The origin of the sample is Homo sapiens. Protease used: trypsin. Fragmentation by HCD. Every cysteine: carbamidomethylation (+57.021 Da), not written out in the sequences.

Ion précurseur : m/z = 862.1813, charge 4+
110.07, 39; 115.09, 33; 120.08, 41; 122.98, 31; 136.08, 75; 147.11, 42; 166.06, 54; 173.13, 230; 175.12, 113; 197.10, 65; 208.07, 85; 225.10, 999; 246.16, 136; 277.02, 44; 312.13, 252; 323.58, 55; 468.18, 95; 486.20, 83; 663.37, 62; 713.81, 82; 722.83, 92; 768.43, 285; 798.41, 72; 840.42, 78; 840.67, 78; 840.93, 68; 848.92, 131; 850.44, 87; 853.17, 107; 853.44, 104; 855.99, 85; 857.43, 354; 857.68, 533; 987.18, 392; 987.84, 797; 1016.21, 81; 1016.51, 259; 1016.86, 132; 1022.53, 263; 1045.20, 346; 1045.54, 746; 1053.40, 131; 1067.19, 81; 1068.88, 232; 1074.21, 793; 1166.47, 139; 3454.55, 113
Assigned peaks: 110.07 -> Imm-H, 175.12 -> y1, 197.10 -> a2, 225.10 -> b2, 246.16 -> y2, 312.13 -> b3, 468.18 -> b5-H2O, 486.20 -> b5, 663.37 -> y12++, 857.43 -> parent-H2O++++, 857.68 -> parent-NH3++++, 987.18 -> y26+++, 1016.21 -> y27+++, 1045.20 -> y28+++, 1045.54 -> y28+++ iso1, 1067.19 -> b29+++, 1074.21 -> y29+++
Suggested sequence: SHSSSPQSVLWNRPQPSEDRLPSQQGLAEAR as its M+1 isotope (prob. 60%)
Measured neutral mass: 3444.696 Da (M+1 peak)